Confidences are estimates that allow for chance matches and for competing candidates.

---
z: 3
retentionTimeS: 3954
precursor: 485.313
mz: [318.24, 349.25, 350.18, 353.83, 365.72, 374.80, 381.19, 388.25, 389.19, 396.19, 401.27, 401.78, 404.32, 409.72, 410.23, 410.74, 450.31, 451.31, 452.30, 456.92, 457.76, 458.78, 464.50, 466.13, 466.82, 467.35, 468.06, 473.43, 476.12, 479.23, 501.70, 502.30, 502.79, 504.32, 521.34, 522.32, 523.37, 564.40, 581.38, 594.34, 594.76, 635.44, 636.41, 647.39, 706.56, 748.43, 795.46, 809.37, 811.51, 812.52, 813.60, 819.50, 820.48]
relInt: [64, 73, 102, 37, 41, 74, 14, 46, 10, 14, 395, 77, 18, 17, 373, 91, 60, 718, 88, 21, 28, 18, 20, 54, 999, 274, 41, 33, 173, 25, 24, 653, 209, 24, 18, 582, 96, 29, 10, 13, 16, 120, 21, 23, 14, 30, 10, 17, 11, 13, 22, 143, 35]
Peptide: [+304.2071]-TQLTALAK[+304.2071]
Conf.: 70%
Peak annotations: 451.31 y1, 819.50 b5, 635.44 y3, 452.30 y6-NH3^2, 318.24 y3^2, 748.43 b4, 647.39 b3

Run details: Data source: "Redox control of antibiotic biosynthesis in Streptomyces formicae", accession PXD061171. Taxonomy: Streptomyces formicae. Experimental condition: material: whole-cell biomass; medium: SFM agar; time: 5 days growth. Proteolysis: trypsin. Which instrument and fragmentation? Orbitrap Eclipse and CID.